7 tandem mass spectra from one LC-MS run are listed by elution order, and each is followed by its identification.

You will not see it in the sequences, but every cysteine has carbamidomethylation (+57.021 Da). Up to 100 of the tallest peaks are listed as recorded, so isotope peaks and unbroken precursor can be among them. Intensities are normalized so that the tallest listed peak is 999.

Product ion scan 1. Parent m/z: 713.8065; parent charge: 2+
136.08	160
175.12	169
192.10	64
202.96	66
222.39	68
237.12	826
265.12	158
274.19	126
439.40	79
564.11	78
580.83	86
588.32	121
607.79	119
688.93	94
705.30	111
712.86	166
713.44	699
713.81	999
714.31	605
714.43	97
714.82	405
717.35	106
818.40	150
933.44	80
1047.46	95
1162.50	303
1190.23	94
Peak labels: y1 = 175.12; y2 = 274.19; y5 = 588.32; y6 = 717.35; y7 = 818.40; y8 = 933.44; y9 = 1047.46; y10 = 1162.50; b2 = 265.12; a2 = 237.12; precursor-17^2 = 705.30; precursor^2 = 713.81; Y immonium = 136.08; precursor^2 isotope = 714.31
Peptide call: TYDNDTEANEVR [0.99]
PTMs: none
Calculated mass: 1425.6008 Da
Precursor error: -1.7 ppm
Species: Dictyostelium discoideum
Observed mass: 1425.598 Da

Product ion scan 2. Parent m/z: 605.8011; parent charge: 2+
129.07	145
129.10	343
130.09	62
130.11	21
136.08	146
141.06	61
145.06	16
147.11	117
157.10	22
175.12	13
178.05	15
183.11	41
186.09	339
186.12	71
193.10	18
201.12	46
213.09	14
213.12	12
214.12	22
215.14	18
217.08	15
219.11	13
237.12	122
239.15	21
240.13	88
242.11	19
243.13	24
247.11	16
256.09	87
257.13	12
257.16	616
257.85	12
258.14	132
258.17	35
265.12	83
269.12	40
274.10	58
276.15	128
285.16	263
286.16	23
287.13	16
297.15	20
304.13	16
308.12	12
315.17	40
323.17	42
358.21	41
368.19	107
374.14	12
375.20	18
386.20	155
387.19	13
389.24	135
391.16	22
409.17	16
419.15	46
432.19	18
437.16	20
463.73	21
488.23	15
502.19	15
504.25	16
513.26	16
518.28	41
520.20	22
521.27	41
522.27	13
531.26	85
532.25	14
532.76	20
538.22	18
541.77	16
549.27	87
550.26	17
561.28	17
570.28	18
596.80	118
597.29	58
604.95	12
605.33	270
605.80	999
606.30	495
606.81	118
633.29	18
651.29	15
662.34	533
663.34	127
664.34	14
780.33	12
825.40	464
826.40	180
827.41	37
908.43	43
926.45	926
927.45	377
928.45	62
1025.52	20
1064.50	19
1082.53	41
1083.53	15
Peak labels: y1 = 147.11; y2 = 276.15; y3 = 389.24; y4 = 518.28; y6 = 662.34; y7 = 825.40; y8 = 926.45; y8^2 = 463.73; y9 = 1025.52; y9^2 = 513.26; y10 = 1082.53; y10^2 = 541.77; y11^2 = 570.28; b2 = 129.07; b3 = 186.09; b4 = 285.16; b5 = 386.20; b6 = 549.27; b11 = 1064.50; y1-18 = 129.10; y1-17 = 130.09; y2-18 = 258.14; y8-18 = 908.43; y10-18^2 = 532.76; y11-18^2 = 561.28; b5-18 = 368.19; b6-18 = 531.26; a4 = 257.16; a5 = 358.21; a6 = 521.27; precursor-18^2 = 596.80; precursor-17^2 = 597.29; precursor^2 = 605.80; int. GS = 145.06; int. GV = 157.10; int. VT-18 = 183.11; int. VT = 201.12; int. GGV = 214.12; int. EI-28 = 215.14; int. SE = 217.08; int. TY-28 = 237.12; int. EI = 243.13; int. TY-18 = 247.11; int. GSE-18 = 256.09; int. TY = 265.12; int. GSE = 274.10; int. YGS = 308.12; int. GGVT = 315.17; int. TYGS = 409.17; int. YGSE = 437.16; Y immonium = 136.08; y1-18 isotope = 130.11; a4 isotope = 258.17; b4 isotope = 286.16; precursor^2 isotope = 606.30; precursor^2 2nd isotope = 606.81; y6 isotope = 663.34; y6 2nd isotope = 664.34; y7 isotope = 826.40; y7 2nd isotope = 827.41; y8 isotope = 927.45; y8 2nd isotope = 928.45; y10 isotope = 1083.53
Peptide call: AGGVTYGSEIEK [0.99]
PTMs: none
Calculated mass: 1209.5877 Da
Precursor error: -0.1 ppm
Species: Dictyostelium discoideum
Observed mass: 1209.588 Da

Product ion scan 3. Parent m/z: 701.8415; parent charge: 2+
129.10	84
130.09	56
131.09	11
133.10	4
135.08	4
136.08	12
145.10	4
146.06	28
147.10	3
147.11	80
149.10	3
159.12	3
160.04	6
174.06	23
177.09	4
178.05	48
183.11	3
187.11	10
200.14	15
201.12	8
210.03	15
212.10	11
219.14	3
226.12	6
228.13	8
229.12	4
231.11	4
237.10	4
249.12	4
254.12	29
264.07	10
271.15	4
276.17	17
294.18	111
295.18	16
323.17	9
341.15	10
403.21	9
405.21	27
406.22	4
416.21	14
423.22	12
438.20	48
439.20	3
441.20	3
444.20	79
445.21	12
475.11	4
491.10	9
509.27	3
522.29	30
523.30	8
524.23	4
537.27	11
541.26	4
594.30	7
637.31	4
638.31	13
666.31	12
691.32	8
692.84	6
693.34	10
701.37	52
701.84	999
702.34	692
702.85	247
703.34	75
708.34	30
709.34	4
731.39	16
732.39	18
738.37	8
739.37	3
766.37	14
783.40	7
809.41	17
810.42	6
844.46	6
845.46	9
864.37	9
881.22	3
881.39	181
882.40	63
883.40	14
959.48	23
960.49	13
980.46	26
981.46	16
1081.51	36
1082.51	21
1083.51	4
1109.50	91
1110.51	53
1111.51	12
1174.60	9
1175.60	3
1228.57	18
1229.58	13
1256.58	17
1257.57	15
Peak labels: y1 = 147.11; y2 = 294.18; y3 = 423.22; y4 = 522.29; y8 = 959.48; b1 = 174.06; b3 = 444.20; b4 = 541.26; b6 = 766.37; b7 = 881.39; b7^2 = 441.20; b8 = 980.46; b9 = 1109.50; b10 = 1256.58; y1-18 = 129.10; y1-17 = 130.09; y2-18 = 276.17; y3-18 = 405.21; b4-17 = 524.23; b7-17 = 864.37; a1 = 146.06; a3 = 416.21; a6 = 738.37; a9 = 1081.51; a10 = 1228.57; precursor-18^2 = 692.84; precursor^2 = 701.84; int. VE-28 = 201.12; int. PQ = 226.12; int. VE = 229.12; int. NR = 271.15; int. PPQ = 323.17; int. PQD = 341.15; int. PPQD = 438.20; int. PPQDV = 537.27; int. PPQDVE = 666.31; y2 isotope = 295.18; y3-18 isotope = 406.22; int. PPQD isotope = 439.20; b3 isotope = 445.21; y4 isotope = 523.30; precursor-18^2 isotope = 693.34; precursor^2 isotope = 702.34; precursor^2 2nd isotope = 702.85; precursor^2 3rd isotope = 703.34; a6 isotope = 739.37; b7 isotope = 882.40; b7 2nd isotope = 883.40; y8 isotope = 960.49; b8 isotope = 981.46; a9 isotope = 1082.51; a9 2nd isotope = 1083.51; b9 isotope = 1110.51; b9 2nd isotope = 1111.51; a10 isotope = 1229.58
Peptide call: [Acetyl]-MNRPPQDVEFK [0.99]
PTMs: acetylation on the N-terminus
Calculated mass: 1401.6711 Da
Precursor error: -1.9 ppm
Species: Dictyostelium discoideum
Observed mass: 1401.668 Da

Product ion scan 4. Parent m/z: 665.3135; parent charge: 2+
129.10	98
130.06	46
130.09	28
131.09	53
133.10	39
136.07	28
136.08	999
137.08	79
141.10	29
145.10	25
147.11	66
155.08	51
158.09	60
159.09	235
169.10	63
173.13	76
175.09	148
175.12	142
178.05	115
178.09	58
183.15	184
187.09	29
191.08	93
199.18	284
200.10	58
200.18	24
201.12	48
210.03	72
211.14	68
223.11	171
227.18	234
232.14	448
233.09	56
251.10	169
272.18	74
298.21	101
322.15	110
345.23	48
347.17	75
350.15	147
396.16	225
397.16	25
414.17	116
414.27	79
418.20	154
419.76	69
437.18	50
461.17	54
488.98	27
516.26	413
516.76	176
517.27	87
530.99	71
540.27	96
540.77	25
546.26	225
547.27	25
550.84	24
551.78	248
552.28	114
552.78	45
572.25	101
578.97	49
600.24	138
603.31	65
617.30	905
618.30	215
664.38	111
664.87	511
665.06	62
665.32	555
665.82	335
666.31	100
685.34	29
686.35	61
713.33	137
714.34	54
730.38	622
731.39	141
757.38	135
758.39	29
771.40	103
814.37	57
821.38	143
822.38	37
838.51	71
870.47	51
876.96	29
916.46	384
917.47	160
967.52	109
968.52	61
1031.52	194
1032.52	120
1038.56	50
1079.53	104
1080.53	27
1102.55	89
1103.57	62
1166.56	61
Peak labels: y1 = 175.12; y2 = 232.14; y3 = 347.17; y4 = 418.20; y5 = 546.26; y6 = 617.30; y7 = 730.38; y8 = 916.46; y9 = 1079.53; y9^2 = 540.27; y10 = 1166.56; b2 = 251.10; b3 = 414.17; b4 = 600.24; b5 = 713.33; y1-17 = 158.09; b2-18 = 233.09; b3-18 = 396.16; a2 = 223.11; a4 = 572.25; precursor^2 = 665.32; int. AQ = 200.10; int. YW-28 = 322.15; int. YW = 350.15; int. SYW = 437.18; Y immonium = 136.08; W immonium = 159.09; Y immonium isotope = 137.08; b3-18 isotope = 397.16; y9^2 isotope = 540.77; y5 isotope = 547.27; y6 isotope = 618.30; precursor^2 isotope = 665.82; y7 isotope = 731.39; y8 isotope = 917.47; y9 isotope = 1080.53
Peptide call: YSYWIAQADGR [0.99]
PTMs: none
Calculated mass: 1328.6149 Da
Precursor error: -1.9 ppm
Species: Dictyostelium discoideum
Observed mass: 1328.612 Da

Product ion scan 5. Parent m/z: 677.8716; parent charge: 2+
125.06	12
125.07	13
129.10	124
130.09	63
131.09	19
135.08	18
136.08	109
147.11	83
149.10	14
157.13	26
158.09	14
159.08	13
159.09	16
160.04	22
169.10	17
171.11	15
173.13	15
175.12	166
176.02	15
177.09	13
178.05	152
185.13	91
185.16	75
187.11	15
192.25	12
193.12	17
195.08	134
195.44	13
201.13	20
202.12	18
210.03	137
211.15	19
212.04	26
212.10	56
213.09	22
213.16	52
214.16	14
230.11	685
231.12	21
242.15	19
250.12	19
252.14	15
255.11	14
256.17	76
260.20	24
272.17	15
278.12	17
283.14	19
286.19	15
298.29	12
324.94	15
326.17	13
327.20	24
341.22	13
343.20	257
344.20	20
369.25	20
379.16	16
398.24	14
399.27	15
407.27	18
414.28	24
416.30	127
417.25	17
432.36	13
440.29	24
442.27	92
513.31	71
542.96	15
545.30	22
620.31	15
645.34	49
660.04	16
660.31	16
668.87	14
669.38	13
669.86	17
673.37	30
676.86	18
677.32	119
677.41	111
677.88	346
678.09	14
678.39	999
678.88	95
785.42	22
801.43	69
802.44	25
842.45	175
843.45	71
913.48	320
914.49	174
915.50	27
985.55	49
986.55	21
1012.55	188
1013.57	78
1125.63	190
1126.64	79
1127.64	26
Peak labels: y1 = 147.11; y2 = 260.20; y3 = 407.27; y7 = 842.45; y8 = 913.48; y9 = 1012.55; y10 = 1125.63; b2 = 230.11; b3 = 343.20; b4 = 442.27; b5 = 513.31; b8 = 785.42; y1-18 = 129.10; y1-17 = 130.09; b2-18 = 212.10; b2-17 = 213.09; b3-17 = 326.17; a2 = 202.12; a4 = 414.28; precursor-18^2 = 668.87; int. GT = 159.08; int. VA = 171.11; int. LV-28 = 185.16; int. LV = 213.16; int. QL-28 = 214.16; int. QL = 242.15; int. NY-28 = 250.12; int. NY = 278.12; int. QLV = 341.22; int. TNY = 379.16; Y immonium = 136.08; b2 isotope = 231.12; b3 isotope = 344.20; y7 isotope = 843.45; y8 isotope = 914.49; y8 2nd isotope = 915.50; y10 isotope = 1126.64; y10 2nd isotope = 1127.64
Peptide call: TQLVAGTNYFIK [0.99]
PTMs: none
Calculated mass: 1353.7293 Da
Precursor error: -0.4 ppm
Species: Dictyostelium discoideum
Observed mass: 1353.729 Da
Probable second peptide in the scan: LAALALQQQLER, 2+, precursor 677.40. Ions: y1 = 175.12; b2 = 185.13; b3 = 256.17; b4 = 369.25; y3 = 417.25; b5 = 440.29; y4 = 545.30; y5 = 673.37; y6 = 801.43; y8 = 985.55

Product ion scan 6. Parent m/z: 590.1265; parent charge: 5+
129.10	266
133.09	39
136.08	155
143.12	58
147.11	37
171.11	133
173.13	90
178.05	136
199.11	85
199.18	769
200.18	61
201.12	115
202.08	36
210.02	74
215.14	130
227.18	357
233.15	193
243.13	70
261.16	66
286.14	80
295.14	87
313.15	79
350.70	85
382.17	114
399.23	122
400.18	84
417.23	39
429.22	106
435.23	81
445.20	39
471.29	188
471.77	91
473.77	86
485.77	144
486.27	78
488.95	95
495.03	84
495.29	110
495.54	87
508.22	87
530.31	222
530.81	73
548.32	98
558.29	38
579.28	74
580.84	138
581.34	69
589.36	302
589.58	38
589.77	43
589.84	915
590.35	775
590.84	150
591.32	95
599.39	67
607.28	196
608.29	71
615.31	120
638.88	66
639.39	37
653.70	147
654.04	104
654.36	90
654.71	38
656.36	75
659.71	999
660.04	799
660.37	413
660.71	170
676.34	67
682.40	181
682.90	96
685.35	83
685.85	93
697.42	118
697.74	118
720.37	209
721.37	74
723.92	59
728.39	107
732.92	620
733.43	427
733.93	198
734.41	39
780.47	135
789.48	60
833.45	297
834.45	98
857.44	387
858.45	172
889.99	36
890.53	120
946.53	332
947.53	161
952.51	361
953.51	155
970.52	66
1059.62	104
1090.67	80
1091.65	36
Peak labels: y1 = 147.11; y2 = 261.16; y4 = 471.29; y5 = 599.39; y9 = 1090.67; y11^2 = 638.88; y12^2 = 682.40; y13^2 = 732.92; y13^3 = 488.95; y18^3 = 659.71; b2 = 202.08; b4 = 445.20; b5 = 558.29; b6 = 615.31; b7 = 728.39; b8 = 857.44; b8^2 = 429.22; b9 = 970.52; b9^2 = 485.77; b13^2 = 685.35; y1-18 = 129.10; y13-18^2 = 723.92; y14-18^2 = 780.47; b3-17 = 313.15; b9-18 = 952.51; b13-18^2 = 676.34; int. LG-28 = 143.12; int. LG = 171.11; int. SI-28 = 173.13; int. PT = 199.11; int. SI = 201.12; int. IT = 215.14; int. LE = 243.13; int. DLG = 286.14; int. DLGL = 399.23; int. PTNS = 400.18; Y immonium = 136.08; b9^2 isotope = 486.27; y11^2 isotope = 639.39; y18^3 isotope = 660.04; y18^3 2nd isotope = 660.37; y18^3 3rd isotope = 660.71; y12^2 isotope = 682.90; b13^2 isotope = 685.85; y13^2 isotope = 733.43; y13^2 2nd isotope = 733.93; b8 isotope = 858.45; b9-18 isotope = 953.51
Peptide call: SNKDLGLEIPTNSITSSVSLYKKPLNK [0.99]
PTMs: none
Calculated mass: 2945.6074 Da
Precursor error: -3.8 ppm
Species: Dictyostelium discoideum
Observed mass: 2945.596 Da

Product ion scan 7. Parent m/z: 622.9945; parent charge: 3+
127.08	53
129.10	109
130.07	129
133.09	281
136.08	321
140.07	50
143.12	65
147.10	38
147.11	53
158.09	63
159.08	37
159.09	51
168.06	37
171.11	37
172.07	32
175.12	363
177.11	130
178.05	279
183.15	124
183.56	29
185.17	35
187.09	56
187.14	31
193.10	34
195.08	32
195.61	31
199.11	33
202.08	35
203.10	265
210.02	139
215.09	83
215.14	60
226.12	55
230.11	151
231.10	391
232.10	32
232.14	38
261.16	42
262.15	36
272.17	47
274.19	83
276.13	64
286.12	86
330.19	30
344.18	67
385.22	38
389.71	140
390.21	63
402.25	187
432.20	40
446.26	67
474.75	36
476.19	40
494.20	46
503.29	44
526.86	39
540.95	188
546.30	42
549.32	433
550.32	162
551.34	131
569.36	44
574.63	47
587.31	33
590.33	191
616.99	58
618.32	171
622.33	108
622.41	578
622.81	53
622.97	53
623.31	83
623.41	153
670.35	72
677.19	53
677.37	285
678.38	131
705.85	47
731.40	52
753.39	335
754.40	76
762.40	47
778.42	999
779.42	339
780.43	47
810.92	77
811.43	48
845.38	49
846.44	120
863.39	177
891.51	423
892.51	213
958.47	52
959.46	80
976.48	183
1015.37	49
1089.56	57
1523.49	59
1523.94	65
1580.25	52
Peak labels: y1 = 175.12; y2 = 274.19; y3 = 402.25; y4 = 549.32; y5 = 677.37; y6 = 778.42; y6^2 = 389.71; y7 = 891.51; y7^2 = 446.26; y13^2 = 762.40; y14^3 = 546.30; b2 = 231.10; b3 = 344.18; b8 = 863.39; b9 = 976.48; b10 = 1089.56; y1-17 = 158.09; y3-17 = 385.22; y13-18^2 = 753.39; b8-18 = 845.38; b9-18 = 958.47; a2 = 203.10; precursor-18^3 = 616.99; int. GL-28 = 143.12; int. GL = 171.11; int. NG = 172.07; int. IT-28 = 187.14; int. NS = 202.08; int. IT = 215.14; int. TQ = 230.11; int. LF = 261.16; int. QF = 276.13; b2 isotope = 232.10; y6^2 isotope = 390.21; y4 isotope = 550.32; y5 isotope = 678.38; y6 isotope = 779.42; y6 2nd isotope = 780.43; y7 isotope = 892.51
Peptide call: TELFNSNGLITQFQVR [0.99]
PTMs: none
Calculated mass: 1865.9636 Da
Precursor error: -1.0 ppm
Species: Dictyostelium discoideum
Observed mass: 1865.962 Da

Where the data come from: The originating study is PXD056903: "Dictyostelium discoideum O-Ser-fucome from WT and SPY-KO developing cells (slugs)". The sample was sourced from Dictyostelium discoideum. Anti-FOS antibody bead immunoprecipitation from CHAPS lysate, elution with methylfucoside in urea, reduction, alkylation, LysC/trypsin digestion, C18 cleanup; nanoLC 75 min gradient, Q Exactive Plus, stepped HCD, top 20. Recorded for this sample: strain: AX3; genotype: wild type; treatment: immunoprecipitation with anti-O-Ser-fucose antibody; extract: anti-FOS immunoprecipitate. Proteins were cut into peptides with trypsin. Acquired on Q Exactive Plus with HCD.